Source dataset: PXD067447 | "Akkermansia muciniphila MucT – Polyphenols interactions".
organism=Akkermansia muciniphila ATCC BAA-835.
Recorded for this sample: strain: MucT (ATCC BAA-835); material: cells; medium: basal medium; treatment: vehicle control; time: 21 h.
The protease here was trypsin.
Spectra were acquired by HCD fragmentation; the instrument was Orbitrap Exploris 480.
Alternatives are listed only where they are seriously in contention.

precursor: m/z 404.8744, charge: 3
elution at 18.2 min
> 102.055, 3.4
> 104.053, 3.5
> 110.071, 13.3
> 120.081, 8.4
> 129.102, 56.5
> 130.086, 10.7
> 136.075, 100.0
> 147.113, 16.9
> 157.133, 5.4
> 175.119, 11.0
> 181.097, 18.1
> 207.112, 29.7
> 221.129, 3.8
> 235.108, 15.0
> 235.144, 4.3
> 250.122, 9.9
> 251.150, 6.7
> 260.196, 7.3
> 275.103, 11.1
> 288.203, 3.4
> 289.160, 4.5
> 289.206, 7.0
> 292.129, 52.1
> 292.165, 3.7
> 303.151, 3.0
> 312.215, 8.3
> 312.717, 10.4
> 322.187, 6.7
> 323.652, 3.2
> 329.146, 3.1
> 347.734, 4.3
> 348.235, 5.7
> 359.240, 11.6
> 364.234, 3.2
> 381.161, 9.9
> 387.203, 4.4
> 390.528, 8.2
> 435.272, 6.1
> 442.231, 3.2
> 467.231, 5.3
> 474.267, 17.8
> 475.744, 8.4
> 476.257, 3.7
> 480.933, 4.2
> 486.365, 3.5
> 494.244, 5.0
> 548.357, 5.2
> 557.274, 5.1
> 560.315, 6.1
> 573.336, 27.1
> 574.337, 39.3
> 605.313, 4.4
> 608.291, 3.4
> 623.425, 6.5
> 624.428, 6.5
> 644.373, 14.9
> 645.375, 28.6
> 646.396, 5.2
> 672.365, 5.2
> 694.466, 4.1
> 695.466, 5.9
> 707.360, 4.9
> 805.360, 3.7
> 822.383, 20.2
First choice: VYKDVNLMCK
Posterior probability: 99%
Formula: C53H89N13O15S2 | Matched intensity: 37% | Bonds covered: 9 of 9 | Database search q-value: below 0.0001 | Source protein: Arginine--tRNA ligase (argS, B2UPU8) | Species: Akkermansia muciniphila | Residues the ladder does not order: none
Fragment ions:
> 102.055, 3.4 unknown
> 104.053, 3.5 imm(M)
> 110.071, 13.3 unknown
> 120.081, 8.4 unknown
> 129.102, 56.5 y1-H2O+
> 130.086, 10.7 y1-NH3+
> 136.075, 100.0 imm(Y)
> 147.113, 16.9 y1+
> 157.133, 5.4 unknown
> 175.119, 11.0 unknown
> 181.097, 18.1 unknown
> 207.112, 29.7 unknown
> 221.129, 3.8 unknown
> 235.108, 15.0 unknown
> 235.144, 4.3 a2+
> 250.122, 9.9 y2+
> 251.150, 6.7 unknown
> 260.196, 7.3 unknown
> 275.103, 11.1 unknown
> 288.203, 3.4 unknown
> 289.160, 4.5 unknown
> 289.206, 7.0 unknown
> 292.129, 52.1 unknown
> 292.165, 3.7 unknown
> 303.151, 3.0 unknown
> 312.215, 8.3 unknown
> 312.717, 10.4 unknown
> 322.187, 6.7 unknown
> 323.652, 3.2 unknown
> 329.146, 3.1 int DVN
> 347.734, 4.3 unknown
> 348.235, 5.7 unknown
> 359.240, 11.6 unknown
> 364.234, 3.2 unknown
> 381.161, 9.9 y3+
> 387.203, 4.4 unknown
> 390.528, 8.2 unknown
> 435.272, 6.1 unknown
> 442.231, 3.2 int DVNL
> 467.231, 5.3 y8-NH3++
> 474.267, 17.8 unknown
> 475.744, 8.4 y8++
> 476.257, 3.7 unknown
> 480.933, 4.2 unknown
> 486.365, 3.5 unknown
> 494.244, 5.0 y4+
> 548.357, 5.2 unknown
> 557.274, 5.1 y9++
> 560.315, 6.1 unknown
> 573.336, 27.1 unknown
> 574.337, 39.3 unknown
> 605.313, 4.4 unknown
> 608.291, 3.4 y5+
> 623.425, 6.5 unknown
> 624.428, 6.5 unknown
> 644.373, 14.9 unknown
> 645.375, 28.6 unknown
> 646.396, 5.2 unknown
> 672.365, 5.2 unknown
> 694.466, 4.1 unknown
> 695.466, 5.9 unknown
> 707.360, 4.9 y6+
> 805.360, 3.7 y7-NH3+
> 822.383, 20.2 y7+
Probably co-isolated: YAVDALR (2+), giving y1+ at 175.12; b2+ at 235.11; y2+ at 288.20; y3+ at 359.24; y4+ at 474.27; y5+ at 573.34; y6+ at 644.37